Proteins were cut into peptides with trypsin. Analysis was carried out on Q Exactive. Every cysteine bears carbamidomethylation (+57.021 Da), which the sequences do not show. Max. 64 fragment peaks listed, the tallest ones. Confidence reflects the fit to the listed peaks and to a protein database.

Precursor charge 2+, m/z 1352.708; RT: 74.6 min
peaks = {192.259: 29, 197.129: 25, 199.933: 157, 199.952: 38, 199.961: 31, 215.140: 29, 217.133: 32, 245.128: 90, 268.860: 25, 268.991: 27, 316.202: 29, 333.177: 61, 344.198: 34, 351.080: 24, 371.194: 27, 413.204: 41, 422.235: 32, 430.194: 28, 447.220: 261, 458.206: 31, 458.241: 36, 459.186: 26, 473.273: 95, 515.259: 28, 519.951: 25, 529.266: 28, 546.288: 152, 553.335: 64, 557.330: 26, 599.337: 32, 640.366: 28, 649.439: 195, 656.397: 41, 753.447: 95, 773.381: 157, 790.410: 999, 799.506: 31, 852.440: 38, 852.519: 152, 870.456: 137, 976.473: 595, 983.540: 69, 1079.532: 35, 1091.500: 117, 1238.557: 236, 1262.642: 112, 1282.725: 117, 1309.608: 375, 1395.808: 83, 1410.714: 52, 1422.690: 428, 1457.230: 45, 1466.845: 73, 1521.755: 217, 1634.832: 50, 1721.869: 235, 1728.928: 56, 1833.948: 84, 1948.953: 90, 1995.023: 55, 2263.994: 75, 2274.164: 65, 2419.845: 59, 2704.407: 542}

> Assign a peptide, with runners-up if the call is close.
ITSEPVKDLSLVLAFDGEPFVNGEK
ID confidence: 99%

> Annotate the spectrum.
197.13 b2-H2O | 215.14 b2 | 217.13 int. PF-CO | 245.13 int. PF | 333.18 y3 | 344.20 int. PFV | 413.20 b4-H2O | 430.19 y4-NH3 | 447.22 y4 | 458.24 int. PFVN | 515.26 int. PFVNG | 529.27 y5-NH3 | 546.29 y5 | 553.34 int. PVKDL | 640.37 int. PVKDLS | 773.38 y7-NH3 | 790.41 y7 | 852.44 b8-H2O | 870.46 b8 | 976.47 y9 | 983.54 b9 | 1091.50 y10 | 1238.56 y11 | 1282.73 b12 | 1309.61 y12 | 1395.81 b13 | 1422.69 y13 | 1466.85 b14 | 1521.76 y14 | 1634.83 y15 | 1721.87 y16 | 1728.93 b16 | 1995.02 b19-NH3 | 2704.41 precursor

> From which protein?
Major surface protein (FUT82_13720, A0AAE6IVI7, Treponema phagedenis), residues 385 to 409 (other genes whose proteins hold it: 1).

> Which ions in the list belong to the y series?
y3, y4, y5, y7, y9, y10, y11, y12, y13, y14, y15 and y16.

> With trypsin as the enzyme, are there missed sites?
1, after K7.

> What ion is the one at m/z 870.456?
The peak at m/z 870.456 is b8: the first 8 residues (ITSEPVKD), charge 1+.